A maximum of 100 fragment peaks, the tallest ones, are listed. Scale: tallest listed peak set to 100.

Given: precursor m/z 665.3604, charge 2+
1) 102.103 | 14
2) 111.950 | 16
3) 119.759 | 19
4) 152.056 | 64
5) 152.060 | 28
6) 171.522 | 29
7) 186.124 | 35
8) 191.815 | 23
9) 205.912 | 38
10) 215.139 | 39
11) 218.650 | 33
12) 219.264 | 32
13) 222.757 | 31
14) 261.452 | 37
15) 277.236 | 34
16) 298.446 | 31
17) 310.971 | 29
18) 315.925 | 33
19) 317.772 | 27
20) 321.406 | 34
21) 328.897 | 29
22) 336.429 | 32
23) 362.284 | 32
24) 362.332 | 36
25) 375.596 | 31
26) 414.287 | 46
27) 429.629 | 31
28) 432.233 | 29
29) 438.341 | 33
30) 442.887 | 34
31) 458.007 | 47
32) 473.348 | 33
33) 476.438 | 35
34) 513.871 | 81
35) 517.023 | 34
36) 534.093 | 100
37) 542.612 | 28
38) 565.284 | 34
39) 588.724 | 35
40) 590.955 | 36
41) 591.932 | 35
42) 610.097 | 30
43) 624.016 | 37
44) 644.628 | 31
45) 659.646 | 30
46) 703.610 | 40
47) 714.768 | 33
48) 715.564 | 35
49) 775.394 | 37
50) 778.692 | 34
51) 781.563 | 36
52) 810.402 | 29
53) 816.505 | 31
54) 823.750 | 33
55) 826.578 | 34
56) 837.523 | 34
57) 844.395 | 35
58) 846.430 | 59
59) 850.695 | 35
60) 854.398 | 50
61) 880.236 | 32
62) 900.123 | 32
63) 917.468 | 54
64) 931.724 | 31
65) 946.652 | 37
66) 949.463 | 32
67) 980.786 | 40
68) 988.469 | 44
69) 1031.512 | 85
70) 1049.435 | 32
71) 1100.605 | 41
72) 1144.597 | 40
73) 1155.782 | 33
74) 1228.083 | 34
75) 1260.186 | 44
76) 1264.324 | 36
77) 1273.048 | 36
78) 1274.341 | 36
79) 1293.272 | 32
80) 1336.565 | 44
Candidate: GKLNAAESAELAR
Estimated confidence: 90%
PTMs: none
Precursor mass error: +1.1 ppm
Intensity explained: 11%
Backbone bonds with an ion: 5 of 12
Protein match: Clathrin heavy chain (CHLRE_02g101400v5, A0A2K3E2B8)
Species: Chlamydomonas reinhardtii
Precursor neutral mass: 1328.706 Da
Order not shown by the fragments: G1-K2, E7-R13
Peak labels:
b2: 186.124
y7: 775.394
y8: 846.430
y9: 917.468
y10: 1031.512
y11: 1144.597

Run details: Organism of origin: Chlamydomonas reinhardtii. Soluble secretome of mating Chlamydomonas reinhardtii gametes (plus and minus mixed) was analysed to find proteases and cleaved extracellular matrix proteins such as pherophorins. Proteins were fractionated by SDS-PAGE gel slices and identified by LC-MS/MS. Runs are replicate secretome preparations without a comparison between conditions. Conditions of this sample: material: soluble secretome of mating gametes; extract: SDS-PAGE gel slice, tryptic digest. The proteins underwent trypsin digestion. Instrument used: Orbitrap Fusion.